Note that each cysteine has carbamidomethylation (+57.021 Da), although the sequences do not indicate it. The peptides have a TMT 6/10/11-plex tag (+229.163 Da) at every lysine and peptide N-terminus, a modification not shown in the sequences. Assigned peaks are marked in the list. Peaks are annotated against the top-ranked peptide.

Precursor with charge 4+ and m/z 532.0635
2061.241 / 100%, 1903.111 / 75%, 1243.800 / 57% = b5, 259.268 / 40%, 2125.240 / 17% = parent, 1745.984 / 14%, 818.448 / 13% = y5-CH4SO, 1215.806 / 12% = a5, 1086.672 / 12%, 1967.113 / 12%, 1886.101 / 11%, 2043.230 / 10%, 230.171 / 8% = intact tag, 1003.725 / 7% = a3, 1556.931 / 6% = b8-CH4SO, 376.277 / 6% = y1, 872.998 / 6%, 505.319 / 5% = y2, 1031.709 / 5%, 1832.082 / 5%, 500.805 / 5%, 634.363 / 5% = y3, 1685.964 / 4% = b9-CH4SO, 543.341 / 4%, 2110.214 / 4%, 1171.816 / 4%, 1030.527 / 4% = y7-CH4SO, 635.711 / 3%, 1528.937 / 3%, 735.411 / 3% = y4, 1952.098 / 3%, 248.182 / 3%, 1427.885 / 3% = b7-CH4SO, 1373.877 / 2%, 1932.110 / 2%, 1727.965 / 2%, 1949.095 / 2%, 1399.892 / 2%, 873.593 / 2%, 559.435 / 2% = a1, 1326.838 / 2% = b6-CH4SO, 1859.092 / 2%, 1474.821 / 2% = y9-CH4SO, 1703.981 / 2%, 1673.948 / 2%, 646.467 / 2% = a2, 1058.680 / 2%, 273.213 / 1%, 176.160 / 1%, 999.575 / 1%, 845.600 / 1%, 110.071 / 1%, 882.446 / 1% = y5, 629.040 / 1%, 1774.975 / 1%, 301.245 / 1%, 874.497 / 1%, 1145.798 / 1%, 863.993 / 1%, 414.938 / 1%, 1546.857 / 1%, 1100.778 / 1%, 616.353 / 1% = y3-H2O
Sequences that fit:
#1 KSKPDM(ox)TEEK, probability 99%
Mods: oxidation on M6; Elemental formula: C81[13C]16H165N17[15N]4O28S; Backbone bonds with an ion: 5 of 9; Measured neutral mass: 2124.225 Da

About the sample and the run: Sample from Bacillus subtilis PY79. Conditions of this sample: strain: PY79; material: mature spores; extract: high pH reversed-phase peptide fraction; fraction: 4. Protease used: trypsin. The peptides were measured on Orbitrap Fusion.